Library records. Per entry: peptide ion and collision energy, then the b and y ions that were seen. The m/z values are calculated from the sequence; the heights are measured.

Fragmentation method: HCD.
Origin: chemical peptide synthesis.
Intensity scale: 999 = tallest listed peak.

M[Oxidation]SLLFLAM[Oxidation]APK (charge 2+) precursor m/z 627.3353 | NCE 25
793.428|999 "y7"
348.159|794 "b3"
906.512|759 "y8"
235.075|460 "b2"
646.359|411 "y6"
533.275|316 "y5"
1019.596|242 "y9"
461.243|239 "b4"
244.166|127 "y2"
462.238|115 "y4"
315.203|82 "y3"
608.311|81 "b5"
1106.628|73 "y10"
721.395|37 "b6"
1010.505|24 "b9"
792.432|22 "b7"
939.468|21 "b8"
453.760|15 "y8(2+)"
510.302|13 "y9(2+)"
147.113|13 "y1"

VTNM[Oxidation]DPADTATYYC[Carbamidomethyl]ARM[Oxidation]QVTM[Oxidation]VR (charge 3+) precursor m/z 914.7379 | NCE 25
1083.492|999 "y18(2+)"
1141.006|416 "y19(2+)"
577.229|267 "b5"
941.934|204 "y15(2+)"
1214.524|162 "y20(2+)"
891.410|151 "y14(2+)"
805.368|95 "y12(2+)"
462.202|92 "b4"
1271.545|88 "y21(2+)"
1034.966|75 "y17(2+)"
999.448|67 "y16(2+)"
201.123|59 "b2"
855.892|51 "y13(2+)"

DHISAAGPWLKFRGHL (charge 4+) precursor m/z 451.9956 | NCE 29
385.226|999 "y9(3+)"
605.846|840 "y10(2+)"
577.335|786 "y9(2+)"
528.809|709 "y8(2+)"
404.233|636 "y10(3+)"
524.246|546 "b5"
253.093|450 "b2"
435.769|371 "y7(2+)"
132.102|345 "y1"
366.177|342 "b3"
652.305|322 "b7"
641.364|320 "y11(2+)"
453.209|283 "b4"
757.447|259 "y6"
629.352|217 "y5"
595.283|206 "b6"
379.227|179 "y6(2+)"
870.531|166 "y7"
427.912|154 "y11(3+)"
720.399|134 "y13(2+)"
676.883|112 "y12(2+)"
298.145|90 "b6(2+)"
558.627|74 "b15(3+)"
1056.610|52 "y8"
482.283|49 "y4"
315.180|32 "y5(2+)"
563.983|30 "y15(3+)"
518.296|29 "y14(3+)"
352.875|28 "y8(3+)"
269.161|26 "y2"
480.602|25 "y13(3+)"

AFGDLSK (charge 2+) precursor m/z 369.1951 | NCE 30
519.277|999 "y5"
234.145|526 "y2"
347.229|314 "y3"
666.346|251 "y6"
147.113|187 "y1"
219.113|91 "b2"
462.256|79 "y4"
333.676|39 "y6(2+)"

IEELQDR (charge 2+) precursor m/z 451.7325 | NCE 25
660.331|999 "y5"
243.134|511 "b2"
789.374|501 "y6"
531.289|208 "y4"
418.204|139 "y3"
372.177|96 "b3"
290.146|56 "y2"
175.119|51 "y1"
395.190|16 "y6(2+)"
485.261|14 "b4"
266.148|10 "y4(2+)"
330.669|5 "y5(2+)"
613.319|2 "b5"
728.346|2 "b6"

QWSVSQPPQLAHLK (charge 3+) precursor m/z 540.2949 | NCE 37
806.488|999 "y7"
452.274|936 "y8(2+)"
903.541|911 "y8"
403.748|422 "y7(2+)"
397.256|325 "y3"
581.377|320 "y5"
147.113|281 "y1"
468.293|235 "y4"
709.436|231 "y6"
315.145|181 "b2"
260.197|167 "y2"
402.177|107 "b3"
588.278|105 "b5"
501.246|81 "b4"
1118.632|67 "y10"
716.336|42 "b6"

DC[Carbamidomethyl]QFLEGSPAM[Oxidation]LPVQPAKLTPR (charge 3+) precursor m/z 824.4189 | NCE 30
1106.668|999 "y10"
767.942|751 "y14(2+)"
404.123|680 "b3"
839.969|534 "y16(2+)"
551.192|489 "b4"
276.065|480 "b2"
782.488|459 "y7"
904.490|391 "y17(2+)"
961.032|382 "y18(2+)"
553.838|262 "y10(2+)"
811.458|153 "y15(2+)"
1219.752|150 "y11"
1034.567|147 "y19(2+)"
272.172|137 "y2"
910.547|130 "y8"
373.219|119 "y3"
664.276|104 "b5"
610.380|87 "y11(2+)"
683.897|79 "y12(2+)"
486.303|69 "y4"
719.416|57 "y13(2+)"
793.319|56 "b6"
175.119|47 "y1"
614.398|45 "y5"
1009.615|44 "y9"
1098.596|40 "y20(2+)"
391.748|40 "y7(2+)"
1534.877|39 "y14"
1366.787|32 "y12"
937.372|26 "b8"
455.777|21 "y8(2+)"
685.436|19 "y6"
1437.825|18 "y13"

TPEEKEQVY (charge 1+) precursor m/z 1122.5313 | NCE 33
941.457|999 "b8"
842.389|979 "b7"
714.330|900 "b6"
585.288|781 "b5"
457.193|675 "b4"
328.150|353 "b3"
666.346|303 "y5"
199.108|250 "b2"
795.388|172 "y6"
924.431|125 "y7"
1021.484|66 "y8"
182.081|33 "y1"